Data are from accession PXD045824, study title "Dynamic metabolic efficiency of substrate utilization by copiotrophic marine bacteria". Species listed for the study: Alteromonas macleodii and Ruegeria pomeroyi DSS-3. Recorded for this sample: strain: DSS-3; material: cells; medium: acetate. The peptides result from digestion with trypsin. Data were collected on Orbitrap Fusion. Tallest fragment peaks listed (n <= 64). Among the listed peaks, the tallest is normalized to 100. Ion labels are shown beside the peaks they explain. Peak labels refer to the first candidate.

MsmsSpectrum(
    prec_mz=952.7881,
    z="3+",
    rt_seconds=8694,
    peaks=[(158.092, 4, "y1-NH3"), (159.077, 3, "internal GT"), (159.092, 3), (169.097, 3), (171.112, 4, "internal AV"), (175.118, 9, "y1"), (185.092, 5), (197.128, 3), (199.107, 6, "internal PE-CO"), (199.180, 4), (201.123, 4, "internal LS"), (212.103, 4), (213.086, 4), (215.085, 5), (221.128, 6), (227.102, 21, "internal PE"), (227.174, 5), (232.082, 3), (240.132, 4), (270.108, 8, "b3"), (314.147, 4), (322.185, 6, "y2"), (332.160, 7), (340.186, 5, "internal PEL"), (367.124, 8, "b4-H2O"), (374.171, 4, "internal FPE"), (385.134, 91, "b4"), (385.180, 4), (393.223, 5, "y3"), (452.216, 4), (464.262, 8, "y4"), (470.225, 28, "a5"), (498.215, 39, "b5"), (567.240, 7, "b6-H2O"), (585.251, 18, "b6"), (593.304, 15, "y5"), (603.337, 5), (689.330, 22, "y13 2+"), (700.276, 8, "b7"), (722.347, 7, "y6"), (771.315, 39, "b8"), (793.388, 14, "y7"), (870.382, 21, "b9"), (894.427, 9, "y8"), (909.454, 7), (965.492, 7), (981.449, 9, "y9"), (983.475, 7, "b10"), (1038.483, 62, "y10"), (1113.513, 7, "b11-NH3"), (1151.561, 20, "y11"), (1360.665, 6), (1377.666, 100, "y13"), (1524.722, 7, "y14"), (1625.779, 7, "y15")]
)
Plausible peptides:
* (-17.03)-QGTDLSDAVLFTTFPELGSTAEEAAFR, probability 99%
Chemical formula: C127H190N30O45
Monoisotopic mass: 2855.3501 Da
Precursor mass error: -2.7 ppm
Share of listed intensity explained: 87%
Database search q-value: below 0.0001
Organism: Ruegeria pomeroyi